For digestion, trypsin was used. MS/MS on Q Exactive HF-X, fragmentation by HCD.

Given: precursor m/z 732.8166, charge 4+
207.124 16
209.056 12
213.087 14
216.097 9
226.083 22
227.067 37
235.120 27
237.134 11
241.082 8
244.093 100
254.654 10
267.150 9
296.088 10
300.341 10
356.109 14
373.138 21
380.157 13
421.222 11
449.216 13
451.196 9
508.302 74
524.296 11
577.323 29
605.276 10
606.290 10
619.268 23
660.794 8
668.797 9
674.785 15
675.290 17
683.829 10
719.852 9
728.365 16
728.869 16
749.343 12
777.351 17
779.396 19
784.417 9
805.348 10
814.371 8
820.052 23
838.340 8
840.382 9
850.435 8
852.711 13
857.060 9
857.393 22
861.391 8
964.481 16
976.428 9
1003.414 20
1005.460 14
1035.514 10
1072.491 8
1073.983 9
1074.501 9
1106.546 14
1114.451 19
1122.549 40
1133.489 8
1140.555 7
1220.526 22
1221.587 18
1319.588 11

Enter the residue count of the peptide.
24 residues long.

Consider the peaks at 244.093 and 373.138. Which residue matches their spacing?
The distance between the peaks is 129.045, which fits the residue mass of glutamate (E), 129.043.

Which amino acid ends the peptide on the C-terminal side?
Arginine, i.e. R.

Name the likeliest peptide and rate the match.
DQEPDVHYDFEPHVSANAW[Oxidation]S[Phospho]PVMR[Label:13C(6)] (confidence 0.95)

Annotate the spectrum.
207.124: int(PH-CO), 213.087: int(PD), 216.097: a2, 226.083: b2-H2O, 227.067: b2-NH3, 235.120: int(PH), 237.134: int(VH), 244.093: b2, 254.654: y4++, 356.109: b3-NH3, 373.138: b3, 421.222: int(PHVS), 449.216: int(PDVH), 508.302: y4, 577.323: y5-H3PO4, 675.290: y5, 728.365: y13-H3PO4++, 728.869: y13-H3PO4++ 13C, 777.351: y13++, 779.396: y6-H3PO4, 850.435: y7-H3PO4, 852.711: y21+++, 964.481: y8-H3PO4, 1005.460: y17-H3PO4++, 1035.514: y9-H3PO4, 1073.983: y18-H3PO4++, 1122.549: y10-H3PO4, 1133.489: y9, 1220.526: y10, 1319.588: y11

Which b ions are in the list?
b2 and b3.

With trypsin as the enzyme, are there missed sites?
No.